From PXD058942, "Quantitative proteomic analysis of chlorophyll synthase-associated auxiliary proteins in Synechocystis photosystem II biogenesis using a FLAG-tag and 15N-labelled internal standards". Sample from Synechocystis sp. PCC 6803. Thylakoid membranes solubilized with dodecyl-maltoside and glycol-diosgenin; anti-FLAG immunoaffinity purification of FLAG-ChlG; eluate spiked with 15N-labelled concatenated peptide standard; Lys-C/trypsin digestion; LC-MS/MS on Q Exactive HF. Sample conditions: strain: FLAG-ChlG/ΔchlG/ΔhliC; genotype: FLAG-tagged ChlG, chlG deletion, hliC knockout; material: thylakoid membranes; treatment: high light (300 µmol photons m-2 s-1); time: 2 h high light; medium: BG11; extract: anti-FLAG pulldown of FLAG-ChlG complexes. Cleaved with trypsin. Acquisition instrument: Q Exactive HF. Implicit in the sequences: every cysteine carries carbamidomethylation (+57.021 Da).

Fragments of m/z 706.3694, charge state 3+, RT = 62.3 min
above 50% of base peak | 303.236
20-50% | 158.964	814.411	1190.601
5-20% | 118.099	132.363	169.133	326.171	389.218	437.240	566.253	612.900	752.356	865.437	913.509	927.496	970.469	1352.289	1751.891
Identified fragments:
m/z 566.25: y4
m/z 752.36: y6
m/z 865.44: y7
m/z 1190.60: y10
m/z 814.41: b8
m/z 927.50: b9
m/z 326.17: internal PVE
Candidate peptides:
* TADKPGMIIPVEISVFEDR (prob. 90%)
Chemical formula: C94H153N23O30S; Calculated mass: 2116.0874 Da; Mass error: -0.5 ppm; Bond coverage: 5 of 18; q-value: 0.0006; Protein match: Large ribosomal subunit protein uL11 (rplK, P36237); Protein positions: 46-64; Measured neutral mass: 2116.086 Da; Order not fixed by the main ion series: T1-I8, P10-E12, S14-V15, F16-R19